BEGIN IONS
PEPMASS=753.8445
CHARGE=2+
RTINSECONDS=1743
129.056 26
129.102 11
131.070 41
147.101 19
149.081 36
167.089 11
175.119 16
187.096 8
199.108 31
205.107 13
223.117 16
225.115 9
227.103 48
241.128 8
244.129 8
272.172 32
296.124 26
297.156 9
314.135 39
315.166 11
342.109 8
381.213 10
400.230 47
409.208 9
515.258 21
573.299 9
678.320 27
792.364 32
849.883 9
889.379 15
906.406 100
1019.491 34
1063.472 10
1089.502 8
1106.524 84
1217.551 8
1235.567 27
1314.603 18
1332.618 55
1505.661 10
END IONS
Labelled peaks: 175.119: y1 | 272.172: y2 | 400.230: y3 | 515.258: y4 | 678.320: y5 | 792.364: y6 | 906.406: y7 | 1019.491: y8 | 1106.524: y9 | 1235.567: y10 | 1332.618: y11 | 889.379: y7-NH3 | 1089.502: y9-NH3 | 1217.551: y10-H2O | 1314.603: y11-H2O | 244.129: a3 | 199.108: internal PE-CO | 227.103: internal PE | 296.124: internal SPE-H2O | 297.156: internal SIN-H2O | 314.135: internal SPE | 315.166: internal SIN
Top candidate: SSPESINNYDQPR, probability 0.99
Precursor mass error: -0.1 ppm; Matched intensity: 72%; Backbone bonds with an ion: 11 of 12; Protein match: Myb-like domain-containing protein (LOC112273491, A0A2K1IUS1)

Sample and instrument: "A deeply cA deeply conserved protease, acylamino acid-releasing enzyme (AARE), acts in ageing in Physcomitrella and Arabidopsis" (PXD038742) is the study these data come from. Conditions of this sample: organism: Physcomitrella patens. Cleaved with trypsin. Acquisition instrument: Q Exactive.